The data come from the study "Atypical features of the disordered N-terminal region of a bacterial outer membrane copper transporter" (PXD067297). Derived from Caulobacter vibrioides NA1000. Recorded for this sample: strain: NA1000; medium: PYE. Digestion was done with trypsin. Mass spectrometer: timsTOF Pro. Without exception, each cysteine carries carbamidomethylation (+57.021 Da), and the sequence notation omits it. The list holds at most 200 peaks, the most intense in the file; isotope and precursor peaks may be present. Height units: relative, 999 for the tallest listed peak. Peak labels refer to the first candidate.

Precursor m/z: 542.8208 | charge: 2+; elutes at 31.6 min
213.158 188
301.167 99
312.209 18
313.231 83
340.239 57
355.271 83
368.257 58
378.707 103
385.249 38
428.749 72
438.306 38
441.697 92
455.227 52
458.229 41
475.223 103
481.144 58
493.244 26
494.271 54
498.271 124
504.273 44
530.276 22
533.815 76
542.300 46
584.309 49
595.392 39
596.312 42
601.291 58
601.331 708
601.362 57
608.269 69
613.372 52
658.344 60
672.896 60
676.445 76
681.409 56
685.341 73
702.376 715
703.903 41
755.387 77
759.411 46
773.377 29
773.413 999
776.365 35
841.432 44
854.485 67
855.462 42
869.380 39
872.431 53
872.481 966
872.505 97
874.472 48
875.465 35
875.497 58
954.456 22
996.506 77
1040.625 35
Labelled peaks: 504.273 = y(4), 601.331 = y(5) +P, 301.167 = y(5)^2, 702.376 = y(6) +T, 773.413 = y(7) +A, 872.481 = y(8) +V, 213.158 = b(2) +VL, 584.309 = y(5)-NH3, 685.341 = y(6)-NH3, 855.462 = y(8)-NH3, 676.445 = b(7)-H2O, 533.815 = precursor-H2O^2
Peptide candidates:
  VLVATPLSER (confidence 99%)
Elemental formula: C48H85N13O15
Calculated monoisotopic mass: 1083.6288 Da
Explained intensity: 62%
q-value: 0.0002
Residues whose order the peaks leave open: V1-L2, L7-R10